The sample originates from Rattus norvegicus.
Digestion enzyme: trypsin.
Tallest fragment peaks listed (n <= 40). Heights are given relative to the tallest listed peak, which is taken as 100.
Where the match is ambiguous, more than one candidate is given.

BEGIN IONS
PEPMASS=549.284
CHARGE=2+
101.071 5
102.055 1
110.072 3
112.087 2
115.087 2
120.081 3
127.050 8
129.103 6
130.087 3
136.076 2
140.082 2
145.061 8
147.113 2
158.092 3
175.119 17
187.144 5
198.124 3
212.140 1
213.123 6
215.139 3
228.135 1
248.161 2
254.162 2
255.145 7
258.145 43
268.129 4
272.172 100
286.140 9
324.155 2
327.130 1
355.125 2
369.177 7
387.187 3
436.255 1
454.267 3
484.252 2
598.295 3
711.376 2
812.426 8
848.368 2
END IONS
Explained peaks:
112.087  imm(R-NH3)
145.061  a1
158.092  y1-NH3
175.119  y1
187.144  LT-CO internal
215.139  LT internal
228.135  LN internal
254.162  y2-H2O
255.145  y2-NH3
258.145  a2
268.129  b2-H2O
272.172  y2
286.140  b2
327.130  NPD internal
369.177  b3-H2O
387.187  b3
484.252  y4
598.295  y5
812.426  y7
Match: [+57.0215]-DLTLNPDPR (medium, 65%)
Neutral mass: 1096.553 Da